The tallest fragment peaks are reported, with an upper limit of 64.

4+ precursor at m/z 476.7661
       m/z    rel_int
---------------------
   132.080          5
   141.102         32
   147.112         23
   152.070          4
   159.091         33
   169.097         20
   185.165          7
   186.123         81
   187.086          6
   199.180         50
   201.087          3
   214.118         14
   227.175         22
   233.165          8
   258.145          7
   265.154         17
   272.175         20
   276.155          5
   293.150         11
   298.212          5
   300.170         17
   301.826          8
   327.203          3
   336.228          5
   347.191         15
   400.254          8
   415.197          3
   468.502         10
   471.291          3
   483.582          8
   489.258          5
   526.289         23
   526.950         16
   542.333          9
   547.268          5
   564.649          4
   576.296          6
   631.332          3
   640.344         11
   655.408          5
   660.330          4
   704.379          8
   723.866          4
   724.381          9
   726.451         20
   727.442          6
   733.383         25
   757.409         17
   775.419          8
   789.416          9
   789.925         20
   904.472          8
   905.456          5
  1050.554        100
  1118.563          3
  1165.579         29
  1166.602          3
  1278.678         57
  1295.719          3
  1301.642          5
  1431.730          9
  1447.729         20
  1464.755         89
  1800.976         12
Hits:
#1 NVILWLDHRPLAEAEK (secure, 99%)
Modified residues: none
Chemical formula: C87H138N24O24
Calculated monoisotopic mass: 1903.0316 Da
Precursor error: +1.9 ppm
Matched intensity: 55%
Backbone bonds with an ion: 11 of 15
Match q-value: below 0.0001
Protein match: Ribitol kinase (SMACR_02408, A0A8S8ZFG8)
Taxon: Sordaria macrospora
Observed mass: 1903.035 Da
Peak annotations: 147.112 y1, 159.091 Imm-W, 186.123 a2, 201.087 AE internal, 214.118 b2, 258.145 y2-H2O, 272.175 LW-CO internal, 276.155 y2, 300.170 LW internal, 327.203 b3, 347.191 y3, 415.197 WLD internal, 547.268 y5, 631.332 y11-NH3^2, 723.866 y12-H2O^2, 757.409 y7, 789.416 y13^2, 1050.554 y9, 1165.579 y10, 1278.678 y11, 1447.729 y12-NH3, 1464.755 y12
Apparently also in the isolation window: LLALAAPGVK, 2+, precursor 476.81. Ions: 227.175 b2, 298.212 b3, 400.254 y4, 471.291 y5, 655.408 y7, 726.451 y8

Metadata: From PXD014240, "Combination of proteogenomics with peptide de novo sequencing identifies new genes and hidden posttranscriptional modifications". The sample was taken from Sordaria macrospora. The sample: strain: R19027 (wild type); genotype: wild type; genome: PRJNA391581; material: mycelium; time: 7 days; medium: BMM liquid medium; method: trypsin digestion, pH 8. The peptides result from digestion with trypsin.